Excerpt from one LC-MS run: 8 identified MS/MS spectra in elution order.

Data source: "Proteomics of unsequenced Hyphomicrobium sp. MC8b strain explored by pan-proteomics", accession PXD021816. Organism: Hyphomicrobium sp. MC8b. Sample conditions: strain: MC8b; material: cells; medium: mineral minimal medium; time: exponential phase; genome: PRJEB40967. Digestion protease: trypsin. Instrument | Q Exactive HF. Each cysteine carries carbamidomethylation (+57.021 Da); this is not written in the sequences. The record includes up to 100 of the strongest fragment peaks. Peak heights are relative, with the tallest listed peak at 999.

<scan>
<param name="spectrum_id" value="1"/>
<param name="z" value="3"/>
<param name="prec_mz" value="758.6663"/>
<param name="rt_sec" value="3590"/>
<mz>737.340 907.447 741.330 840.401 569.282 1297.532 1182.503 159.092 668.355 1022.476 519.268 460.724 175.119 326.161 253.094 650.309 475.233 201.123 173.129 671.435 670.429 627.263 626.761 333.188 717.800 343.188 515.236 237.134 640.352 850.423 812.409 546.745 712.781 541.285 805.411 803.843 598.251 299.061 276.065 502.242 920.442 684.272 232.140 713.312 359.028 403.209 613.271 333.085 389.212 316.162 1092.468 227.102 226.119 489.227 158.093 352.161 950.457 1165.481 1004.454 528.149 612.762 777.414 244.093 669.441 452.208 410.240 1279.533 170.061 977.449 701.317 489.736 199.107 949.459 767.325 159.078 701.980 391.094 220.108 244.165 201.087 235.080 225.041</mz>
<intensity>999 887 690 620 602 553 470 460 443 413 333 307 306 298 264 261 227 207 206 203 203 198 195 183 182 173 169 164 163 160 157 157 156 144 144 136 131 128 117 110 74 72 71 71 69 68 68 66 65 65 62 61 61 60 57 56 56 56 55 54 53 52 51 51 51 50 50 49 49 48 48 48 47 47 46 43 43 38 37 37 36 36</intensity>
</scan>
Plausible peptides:
- GDWRPEVHDCDGLSMWTGR | high, 99%
Identified fragments: 175.119 is y1, 232.140 is y2, 333.188 is y3, 519.268 is y4, 650.309 is y5, 737.340 is y6, 850.423 is y7, 907.447 is y8, 1022.476 is y9, 1182.503 is y10, 1297.532 is y11, 717.800 is y12++, 767.325 is y13++, 701.317 is y17+++, 515.236 is b4, 741.330 is b6, 840.401 is b7, 977.449 is b8, 489.227 is b8++, 1092.468 is b9, 546.745 is b9++, 626.761 is b10++, 684.272 is b11++, 712.781 is b12++, 158.093 is y1-NH3, 316.162 is y3-NH3, 502.242 is y4-NH3, 1004.454 is y9-H2O, 1165.481 is y10-NH3, 1279.533 is y11-H2O, 803.843 is b14-H2O++, 812.409 is a7, 949.459 is a8, 159.078 is internal TG, 173.129 is internal LS-CO, 199.107 is internal PE-CO, 201.123 is internal LS, 227.102 is internal PE, 237.134 is internal VH, 253.094 is internal HD, 276.065 is internal DC, 333.085 is internal CDG, 343.188 is internal WR, 352.161 is internal VHD, 391.094 is internal DCD, 528.149 is internal HDCD, 569.282 is internal WRPE, 159.092 is immonium W, 627.263 is b10++ 13C, 950.457 is a8 13C

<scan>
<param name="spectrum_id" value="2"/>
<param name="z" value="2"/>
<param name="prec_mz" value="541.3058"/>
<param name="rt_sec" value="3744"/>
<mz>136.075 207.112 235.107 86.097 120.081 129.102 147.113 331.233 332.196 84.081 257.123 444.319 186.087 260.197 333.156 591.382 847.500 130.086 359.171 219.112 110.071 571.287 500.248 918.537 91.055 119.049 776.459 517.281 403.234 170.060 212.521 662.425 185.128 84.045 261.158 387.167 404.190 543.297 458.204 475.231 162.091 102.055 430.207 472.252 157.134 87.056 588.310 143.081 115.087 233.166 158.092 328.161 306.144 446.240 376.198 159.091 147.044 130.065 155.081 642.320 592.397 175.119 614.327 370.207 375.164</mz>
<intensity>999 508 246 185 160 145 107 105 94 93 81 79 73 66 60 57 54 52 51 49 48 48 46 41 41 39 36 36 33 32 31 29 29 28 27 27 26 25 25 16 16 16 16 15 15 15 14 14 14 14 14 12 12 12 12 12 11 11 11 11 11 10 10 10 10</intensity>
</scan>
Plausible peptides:
- YAANAFLALK | high, 99%
Identified fragments: 147.113 is y1, 260.197 is y2, 331.233 is y3, 444.319 is y4, 591.382 is y5, 662.425 is y6, 776.459 is y7, 847.500 is y8, 918.537 is y9, 235.107 is b2, 306.144 is b3, 129.102 is y1-H2O, 130.086 is y1-NH3, 207.112 is a2, 115.087 is internal AA-CO, 143.081 is internal AA, 157.134 is internal LA-CO, 158.092 is internal AN-CO, 185.128 is internal LA, 186.087 is internal AN, 219.112 is internal AF, 233.166 is internal FL-CO, 257.123 is internal AAN, 261.158 is internal FL, 328.161 is internal AANA, 332.196 is internal AFL, 333.156 is internal NAF, 403.234 is internal AFLA, 404.190 is internal ANAF, 446.240 is internal NAFL, 84.081 is immonium K-NH3, 86.097 is immonium L/I, 87.056 is immonium N, 120.081 is immonium F, 136.075 is immonium Y

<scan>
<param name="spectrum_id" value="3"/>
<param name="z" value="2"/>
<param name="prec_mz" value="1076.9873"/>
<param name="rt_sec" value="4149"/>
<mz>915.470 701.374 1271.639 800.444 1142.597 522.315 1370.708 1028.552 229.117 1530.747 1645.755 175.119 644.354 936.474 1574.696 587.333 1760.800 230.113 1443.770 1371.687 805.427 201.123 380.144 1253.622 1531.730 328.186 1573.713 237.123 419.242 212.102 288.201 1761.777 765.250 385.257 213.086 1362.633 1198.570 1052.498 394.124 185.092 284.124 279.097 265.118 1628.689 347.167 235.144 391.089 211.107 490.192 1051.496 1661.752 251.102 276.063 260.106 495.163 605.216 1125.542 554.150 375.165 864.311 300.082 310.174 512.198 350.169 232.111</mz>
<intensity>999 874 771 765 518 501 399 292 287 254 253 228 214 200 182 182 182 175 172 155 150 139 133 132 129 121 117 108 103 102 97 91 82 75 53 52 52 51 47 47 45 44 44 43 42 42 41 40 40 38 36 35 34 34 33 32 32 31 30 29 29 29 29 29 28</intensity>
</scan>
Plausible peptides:
- GASYEDCVENIDVGGPAMIR | high, 99%
Identified fragments: 175.119 is y1, 288.201 is y2, 419.242 is y3, 587.333 is y5, 644.354 is y6, 701.374 is y7, 800.444 is y8, 915.470 is y9, 1028.552 is y10, 1142.597 is y11, 1271.639 is y12, 1370.708 is y13, 1530.747 is y14, 1645.755 is y15, 1253.622 is y12-H2O, 490.192 is b5-H2O, 605.216 is b6-H2O, 765.250 is b7-H2O, 864.311 is b8-H2O, 201.123 is internal VE-CO, 211.107 is internal VE-H2O, 212.102 is internal GGP, 229.117 is internal VE, 232.111 is internal CV-CO, 251.102 is internal SY, 260.106 is internal CV, 276.063 is internal DC, 328.186 is internal IDV, 380.144 is internal SYE

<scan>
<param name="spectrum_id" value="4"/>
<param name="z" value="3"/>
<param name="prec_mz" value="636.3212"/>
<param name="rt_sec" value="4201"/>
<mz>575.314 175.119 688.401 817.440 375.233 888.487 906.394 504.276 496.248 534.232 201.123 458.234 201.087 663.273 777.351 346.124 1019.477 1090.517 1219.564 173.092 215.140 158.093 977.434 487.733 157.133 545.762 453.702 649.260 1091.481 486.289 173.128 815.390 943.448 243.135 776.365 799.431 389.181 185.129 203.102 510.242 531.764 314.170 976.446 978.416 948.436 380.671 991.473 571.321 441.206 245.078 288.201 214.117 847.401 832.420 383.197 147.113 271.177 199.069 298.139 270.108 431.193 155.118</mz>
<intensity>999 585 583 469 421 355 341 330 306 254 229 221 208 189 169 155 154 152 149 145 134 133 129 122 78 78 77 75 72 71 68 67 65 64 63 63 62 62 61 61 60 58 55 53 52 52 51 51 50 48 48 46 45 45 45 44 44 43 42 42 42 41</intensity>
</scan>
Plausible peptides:
- KDFRDDELAELAESIR | high, 98%
Identified fragments: 175.119 is y1, 288.201 is y2, 375.233 is y3, 504.276 is y4, 575.314 is y5, 688.401 is y6, 817.440 is y7, 888.487 is y8, 832.420 is y14++, 777.351 is b6, 389.181 is b6++, 906.394 is b7, 453.702 is b7++, 1019.477 is b8, 510.242 is b8++, 1090.517 is b9, 545.762 is b9++, 1219.564 is b10, 158.093 is y1-NH3, 271.177 is y2-NH3, 799.431 is y7-H2O, 380.671 is b6-NH3++, 157.133 is internal LA-CO, 173.092 is internal AE-CO, 173.128 is internal SI-CO, 185.129 is internal LA, 201.087 is internal AE, 201.123 is internal SI, 215.140 is internal EL-CO, 243.135 is internal EL, 245.078 is internal DE, 314.170 is internal ELA, 534.232 is internal DFRD

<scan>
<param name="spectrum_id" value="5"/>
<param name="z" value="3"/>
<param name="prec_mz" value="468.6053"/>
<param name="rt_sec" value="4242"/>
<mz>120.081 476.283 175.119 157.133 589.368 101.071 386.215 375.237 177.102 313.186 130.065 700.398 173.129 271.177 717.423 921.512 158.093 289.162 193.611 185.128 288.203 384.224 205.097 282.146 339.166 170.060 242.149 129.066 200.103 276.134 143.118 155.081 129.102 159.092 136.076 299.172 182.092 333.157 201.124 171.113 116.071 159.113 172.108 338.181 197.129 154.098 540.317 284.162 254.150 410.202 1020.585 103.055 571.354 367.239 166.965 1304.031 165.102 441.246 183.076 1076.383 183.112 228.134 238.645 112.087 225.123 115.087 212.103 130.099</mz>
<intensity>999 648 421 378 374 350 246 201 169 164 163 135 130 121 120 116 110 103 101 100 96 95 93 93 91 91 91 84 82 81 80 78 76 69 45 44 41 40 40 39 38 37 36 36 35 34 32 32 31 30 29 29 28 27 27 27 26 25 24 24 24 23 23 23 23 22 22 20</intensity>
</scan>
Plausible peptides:
- ALQAVGFQITSIR | high, 99%
Identified fragments: 175.119 is y1, 288.203 is y2, 375.237 is y3, 476.283 is y4, 238.645 is y4++, 589.368 is y5, 717.423 is y6, 921.512 is y8, 1020.585 is y9, 185.128 is b2, 313.186 is b3, 384.224 is b4, 540.317 is b6, 158.093 is y1-NH3, 271.177 is y2-NH3, 571.354 is y5-H2O, 700.398 is y6-NH3, 157.133 is a2, 143.118 is internal AV-CO, 171.113 is internal AV, 172.108 is internal QA-CO, 173.129 is internal SI-CO, 177.102 is internal GF-CO, 183.112 is internal SI-H2O, 200.103 is internal QA, 201.124 is internal SI, 205.097 is internal GF, 228.134 is internal AVG, 242.149 is internal LQ, 276.134 is internal FQ, 299.172 is internal QAV, 333.157 is internal GFQ, 101.071 is immonium Q, 112.087 is immonium R-NH3, 120.081 is immonium F

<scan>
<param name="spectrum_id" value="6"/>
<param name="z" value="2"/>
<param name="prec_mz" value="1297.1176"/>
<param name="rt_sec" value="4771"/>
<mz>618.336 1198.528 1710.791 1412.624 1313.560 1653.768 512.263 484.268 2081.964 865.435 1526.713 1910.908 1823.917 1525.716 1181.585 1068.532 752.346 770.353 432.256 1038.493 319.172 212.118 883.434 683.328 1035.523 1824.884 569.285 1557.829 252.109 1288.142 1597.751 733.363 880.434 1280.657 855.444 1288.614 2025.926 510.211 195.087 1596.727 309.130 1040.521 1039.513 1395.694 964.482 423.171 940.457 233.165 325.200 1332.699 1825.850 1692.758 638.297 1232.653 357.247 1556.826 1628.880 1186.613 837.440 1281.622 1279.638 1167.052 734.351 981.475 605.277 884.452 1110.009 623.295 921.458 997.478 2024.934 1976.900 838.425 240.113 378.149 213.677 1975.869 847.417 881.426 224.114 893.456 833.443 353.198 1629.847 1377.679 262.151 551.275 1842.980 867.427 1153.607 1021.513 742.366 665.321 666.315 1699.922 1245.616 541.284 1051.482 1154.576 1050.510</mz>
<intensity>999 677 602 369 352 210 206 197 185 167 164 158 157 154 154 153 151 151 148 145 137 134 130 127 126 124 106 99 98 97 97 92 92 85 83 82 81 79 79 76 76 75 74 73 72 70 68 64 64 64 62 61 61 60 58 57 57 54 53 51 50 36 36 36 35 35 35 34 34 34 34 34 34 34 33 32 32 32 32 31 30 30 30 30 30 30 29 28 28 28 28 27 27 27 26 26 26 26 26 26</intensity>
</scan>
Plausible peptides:
- FIGGHGNSIGGAIVDCGTFDWLGSR | high, 99%
Identified fragments: 262.151 is y2, 319.172 is y3, 432.256 is y4, 618.336 is y5, 733.363 is y6, 880.434 is y7, 981.475 is y8, 1038.493 is y9, 1198.528 is y10, 1313.560 is y11, 1412.624 is y12, 1525.716 is y13, 1596.727 is y14, 1653.768 is y15, 1710.791 is y16, 1910.908 is y18, 2024.934 is y19, 2081.964 is y20, 1110.009 is y21++, 1167.052 is y23++, 512.263 is b5, 569.285 is b6, 683.328 is b7, 770.353 is b8, 883.434 is b9, 940.457 is b10, 997.478 is b11, 1068.532 is b12, 1181.585 is b13, 1280.657 is b14, 1395.694 is b15, 1975.869 is b20, 1692.758 is y16-H2O, 551.275 is b6-H2O, 665.321 is b7-H2O, 752.346 is b8-H2O, 865.435 is b9-H2O, 1050.510 is b12-H2O, 1051.482 is b12-NH3, 1377.679 is b15-H2O, 233.165 is a2, 484.268 is a5, 541.284 is a6, 742.366 is a8, 855.444 is a9, 1040.521 is a12, 1153.607 is a13, 1288.614 is prec-NH3++, 195.087 is internal GH, 252.109 is internal GGH, 309.130 is internal HGN, 1526.713 is y13 13C, 2025.926 is y19 13C

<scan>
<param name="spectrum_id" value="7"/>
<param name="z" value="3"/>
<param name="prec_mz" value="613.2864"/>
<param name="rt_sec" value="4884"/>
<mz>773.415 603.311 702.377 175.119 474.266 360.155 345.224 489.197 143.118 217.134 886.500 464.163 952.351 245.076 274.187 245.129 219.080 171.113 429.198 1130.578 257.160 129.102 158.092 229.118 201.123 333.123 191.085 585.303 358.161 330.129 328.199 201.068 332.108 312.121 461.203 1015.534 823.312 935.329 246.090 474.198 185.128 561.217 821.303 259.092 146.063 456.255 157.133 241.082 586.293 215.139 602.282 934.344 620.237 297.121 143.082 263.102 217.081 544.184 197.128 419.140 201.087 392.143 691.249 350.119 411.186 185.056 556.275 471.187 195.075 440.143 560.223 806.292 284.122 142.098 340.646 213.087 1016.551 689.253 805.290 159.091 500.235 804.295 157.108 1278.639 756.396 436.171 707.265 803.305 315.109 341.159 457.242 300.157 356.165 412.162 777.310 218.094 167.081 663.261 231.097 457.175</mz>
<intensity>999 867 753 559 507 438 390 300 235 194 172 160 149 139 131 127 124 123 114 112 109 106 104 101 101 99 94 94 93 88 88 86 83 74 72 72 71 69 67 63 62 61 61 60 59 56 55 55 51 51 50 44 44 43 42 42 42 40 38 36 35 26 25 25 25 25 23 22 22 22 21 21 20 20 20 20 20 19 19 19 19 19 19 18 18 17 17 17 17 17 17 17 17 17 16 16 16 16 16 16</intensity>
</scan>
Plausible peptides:
- MSMNPFDEIAVEEAVR | high, 99%
Identified fragments: 175.119 is y1, 274.187 is y2, 345.224 is y3, 474.266 is y4, 603.311 is y5, 702.377 is y6, 773.415 is y7, 886.500 is y8, 1015.534 is y9, 1130.578 is y10, 219.080 is b2, 350.119 is b3, 464.163 is b4, 561.217 is b5, 823.312 is b7, 952.351 is b8, 157.108 is y1-H2O, 158.092 is y1-NH3, 257.160 is y2-NH3, 328.199 is y3-NH3, 456.255 is y4-H2O, 457.242 is y4-NH3, 585.303 is y5-H2O, 756.396 is y7-NH3, 201.068 is b2-H2O, 332.108 is b3-H2O, 544.184 is b5-NH3, 806.292 is b7-NH3, 934.344 is b8-H2O, 935.329 is b8-NH3, 191.085 is a2, 436.171 is a4, 143.118 is internal AV-CO, 157.133 is internal IA-CO, 171.113 is internal AV, 185.128 is internal IA, 201.087 is internal EA, 201.123 is internal VE-CO, 217.081 is internal DE-CO, 217.134 is internal PF-CO, 218.094 is internal MN-CO, 229.118 is internal VE, 231.097 is internal EE-CO, 241.082 is internal EE-H2O, 245.076 is internal DE, 245.129 is internal PF, 246.090 is internal MN, 259.092 is internal EE, 263.102 is internal FD, 300.157 is internal AVE, 312.121 is internal EEA-H2O, 330.129 is internal EEA, 333.123 is internal SMN, 358.161 is internal DEI, 360.155 is internal PFD, 392.143 is internal FDE, 429.198 is internal DEIA, 474.198 is internal NPFD, 489.197 is internal PFDE, 602.282 is internal PFDEI

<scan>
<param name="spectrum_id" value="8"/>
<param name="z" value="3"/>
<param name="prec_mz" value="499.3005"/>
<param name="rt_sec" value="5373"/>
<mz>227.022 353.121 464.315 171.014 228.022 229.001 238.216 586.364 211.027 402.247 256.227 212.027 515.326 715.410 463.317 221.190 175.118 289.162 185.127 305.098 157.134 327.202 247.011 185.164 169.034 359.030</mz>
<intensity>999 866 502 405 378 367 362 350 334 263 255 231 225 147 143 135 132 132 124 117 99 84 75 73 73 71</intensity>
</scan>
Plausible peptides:
- IAAAIEVLEAILNR | high, 99%
Identified fragments: 175.118 is y1, 289.162 is y2, 402.247 is y3, 515.326 is y4, 586.364 is y5, 715.410 is y6, 185.127 is b2, 327.202 is b4, 157.134 is a2